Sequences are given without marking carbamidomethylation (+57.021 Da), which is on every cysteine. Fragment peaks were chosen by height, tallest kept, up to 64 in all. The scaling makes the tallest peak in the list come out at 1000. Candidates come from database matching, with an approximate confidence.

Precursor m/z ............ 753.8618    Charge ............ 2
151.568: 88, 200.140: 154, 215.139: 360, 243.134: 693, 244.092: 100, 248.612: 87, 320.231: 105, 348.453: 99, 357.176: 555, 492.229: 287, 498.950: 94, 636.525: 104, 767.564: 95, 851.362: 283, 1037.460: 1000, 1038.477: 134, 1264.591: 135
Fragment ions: 1037.460: y9; 243.134: b2; 357.176: b3; 215.139: a2; 492.229: y4; 851.362: y7; 1264.591: y11; 244.092: internal EN
Best candidate: IENLSVETETDEK (prob. 90%)
Modifications: none
Theoretical neutral mass: 1505.7097 Da
Error: -0.4 ppm
Matched intensity: 78%
Bonds covered: 5 of 12
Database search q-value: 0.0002
Organism: Caenorhabditis elegans
Neutral mass: 1505.709 Da

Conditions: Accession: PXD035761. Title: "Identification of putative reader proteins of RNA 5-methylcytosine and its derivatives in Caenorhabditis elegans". The sample was taken from Caenorhabditis elegans. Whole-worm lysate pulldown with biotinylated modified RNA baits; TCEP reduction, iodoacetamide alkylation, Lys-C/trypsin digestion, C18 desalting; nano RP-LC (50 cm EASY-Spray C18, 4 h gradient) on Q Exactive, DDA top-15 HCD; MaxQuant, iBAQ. Enzyme: trypsin. Data were collected on Q Exactive. The software merged each recognised isotope cluster into one peak at charge 1.